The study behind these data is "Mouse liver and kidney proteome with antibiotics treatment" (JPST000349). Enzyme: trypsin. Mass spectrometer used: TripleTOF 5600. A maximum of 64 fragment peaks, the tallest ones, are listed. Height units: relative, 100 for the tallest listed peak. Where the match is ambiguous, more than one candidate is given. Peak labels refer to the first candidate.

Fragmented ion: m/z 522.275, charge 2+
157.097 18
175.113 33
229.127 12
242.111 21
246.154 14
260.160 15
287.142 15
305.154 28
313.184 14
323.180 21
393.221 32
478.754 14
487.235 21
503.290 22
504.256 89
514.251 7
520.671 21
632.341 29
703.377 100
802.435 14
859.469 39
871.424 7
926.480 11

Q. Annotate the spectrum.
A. 157.097: a2 | 242.111: b3 | 478.754: y9²⁺ | 503.290: y4 | 632.341: y5 | 703.377: y6 | 802.435: y7 | 859.469: y8

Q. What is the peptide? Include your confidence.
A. SPGVAELSQR
How sure: high, 99%
Lower-ranked matches: none

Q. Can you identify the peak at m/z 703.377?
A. Peak m/z 703.377 -> y6: the last 6 residues (AELSQR), charge 1+.

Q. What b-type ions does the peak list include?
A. b3.

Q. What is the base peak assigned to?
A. You are looking at y6 at m/z 703.377, which corresponds to the last 6 residues (AELSQR), charge 1+.